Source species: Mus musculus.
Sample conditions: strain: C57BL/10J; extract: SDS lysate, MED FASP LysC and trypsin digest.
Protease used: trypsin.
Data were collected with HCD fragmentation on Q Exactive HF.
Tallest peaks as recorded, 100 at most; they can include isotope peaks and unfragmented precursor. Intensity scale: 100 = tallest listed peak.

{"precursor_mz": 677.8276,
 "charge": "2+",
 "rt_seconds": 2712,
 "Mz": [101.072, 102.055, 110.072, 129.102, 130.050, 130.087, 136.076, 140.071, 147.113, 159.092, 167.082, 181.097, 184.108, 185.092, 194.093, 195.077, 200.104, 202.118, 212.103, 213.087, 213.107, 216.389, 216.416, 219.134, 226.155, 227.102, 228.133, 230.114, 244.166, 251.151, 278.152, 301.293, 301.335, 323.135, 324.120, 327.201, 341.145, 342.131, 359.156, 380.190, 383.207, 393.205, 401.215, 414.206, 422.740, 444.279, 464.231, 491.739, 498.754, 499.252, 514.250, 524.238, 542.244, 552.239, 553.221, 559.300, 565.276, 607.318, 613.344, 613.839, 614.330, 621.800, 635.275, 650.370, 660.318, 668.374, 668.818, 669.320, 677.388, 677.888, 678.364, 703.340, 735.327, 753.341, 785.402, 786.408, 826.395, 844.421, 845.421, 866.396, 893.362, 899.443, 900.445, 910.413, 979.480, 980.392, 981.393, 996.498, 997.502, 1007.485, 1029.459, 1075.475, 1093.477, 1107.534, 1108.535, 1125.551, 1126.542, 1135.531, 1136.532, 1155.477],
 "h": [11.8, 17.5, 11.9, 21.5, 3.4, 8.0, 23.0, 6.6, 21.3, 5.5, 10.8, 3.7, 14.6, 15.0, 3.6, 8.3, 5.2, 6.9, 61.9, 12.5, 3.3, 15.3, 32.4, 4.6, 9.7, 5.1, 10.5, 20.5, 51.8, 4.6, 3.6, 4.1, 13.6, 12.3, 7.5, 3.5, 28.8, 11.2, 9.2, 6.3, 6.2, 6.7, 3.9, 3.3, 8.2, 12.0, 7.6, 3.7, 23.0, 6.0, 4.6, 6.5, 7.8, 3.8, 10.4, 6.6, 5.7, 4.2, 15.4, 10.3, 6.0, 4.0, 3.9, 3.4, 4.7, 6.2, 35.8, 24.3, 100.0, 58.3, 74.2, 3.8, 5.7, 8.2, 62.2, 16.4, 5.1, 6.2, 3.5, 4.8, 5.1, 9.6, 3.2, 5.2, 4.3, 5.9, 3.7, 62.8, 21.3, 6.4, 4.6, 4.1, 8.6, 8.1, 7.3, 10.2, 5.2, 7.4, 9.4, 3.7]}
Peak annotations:
147.113	y1 +K
244.166	y2 +P
444.279	y4 +SL
785.402	y7 +PED
393.205	y7(2+)
899.443	y8 +N
996.498	y9 +P
498.754	y9(2+)
1125.551	y10 +E
230.114	b2 +QT
359.156	b3 +E
129.102	y1-H2O
130.087	y1-NH3
226.155	y2-H2O
979.480	y9-NH3
1107.534	y10-H2O
212.103	b2-H2O
213.087	b2-NH3
341.145	b3-H2O
342.131	b3-NH3
552.239	b5-H2O
553.221	b5-NH3
893.362	b8-H2O
980.392	b9-H2O
1093.477	b10-H2O
101.072	a1
202.118	a2
668.818	p-H2O(2+)
227.102	internal EP
542.244	internal PEDSL
102.055	Imm-E
213.107	b2-H2O isotope
499.252	y9(2+) isotope
669.320	p-H2O(2+) isotope
786.408	y7 isotope
900.445	y8 isotope
981.393	b9-H2O isotope
997.502	y9 isotope
1108.535	y10-H2O isotope
Hits: {"QTEPNPEDSLPK": "confident, 99%"}
Modifications: none
Formula: C57H91N15O23
Mass error: -0.4 ppm
Bonds covered: 7 of 11
Source protein: Protein VAC14 homolog (Vac14, Q80WQ2)
Position in protein: 349-360
Species: Mus musculus
Precursor neutral mass: 1353.641 Da
Order taken from the database: Q1-T2, P6-D8, S9-L10